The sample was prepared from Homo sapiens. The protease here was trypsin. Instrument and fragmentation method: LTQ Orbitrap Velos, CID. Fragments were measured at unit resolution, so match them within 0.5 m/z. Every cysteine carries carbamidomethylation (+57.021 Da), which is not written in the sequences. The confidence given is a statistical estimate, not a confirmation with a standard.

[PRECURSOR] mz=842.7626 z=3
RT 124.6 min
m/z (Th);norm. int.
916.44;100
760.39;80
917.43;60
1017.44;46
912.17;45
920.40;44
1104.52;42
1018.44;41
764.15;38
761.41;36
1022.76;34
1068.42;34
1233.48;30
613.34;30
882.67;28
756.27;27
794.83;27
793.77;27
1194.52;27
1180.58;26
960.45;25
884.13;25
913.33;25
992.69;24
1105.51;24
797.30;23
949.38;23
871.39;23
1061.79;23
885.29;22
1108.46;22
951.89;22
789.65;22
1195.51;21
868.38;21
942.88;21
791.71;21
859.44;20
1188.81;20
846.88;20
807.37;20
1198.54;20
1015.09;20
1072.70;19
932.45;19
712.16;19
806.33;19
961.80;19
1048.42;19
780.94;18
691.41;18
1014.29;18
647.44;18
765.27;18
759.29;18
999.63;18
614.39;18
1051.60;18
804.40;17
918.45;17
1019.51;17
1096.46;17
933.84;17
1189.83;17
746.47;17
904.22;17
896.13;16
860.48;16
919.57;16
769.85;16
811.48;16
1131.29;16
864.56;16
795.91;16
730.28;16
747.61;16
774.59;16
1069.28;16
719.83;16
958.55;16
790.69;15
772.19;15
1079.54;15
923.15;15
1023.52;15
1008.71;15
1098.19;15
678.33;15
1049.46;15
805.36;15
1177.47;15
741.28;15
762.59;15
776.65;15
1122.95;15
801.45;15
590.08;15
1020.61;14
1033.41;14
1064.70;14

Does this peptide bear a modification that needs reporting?
Yes. Modification entry: a SILAC label on K2 and a SILAC label on K23.

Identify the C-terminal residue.
K, lysine.

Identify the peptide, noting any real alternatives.
1. IK[+4.0251]WGDAGAEYVVESTGVFTTMEK[+4.0251] - 99%

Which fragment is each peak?
y5 (613.34), y6 (760.39), y6 M+1 (761.41), y7 (859.44), b17(2+) (884.13), y8 (916.44), y8 M+1 (917.43), b9 (932.45), y9 (1017.44), y10 (1104.52), y10 M+1 (1105.51), b11 (1194.52), b11 M+1 (1195.51), y11 (1233.48)

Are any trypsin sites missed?
None present.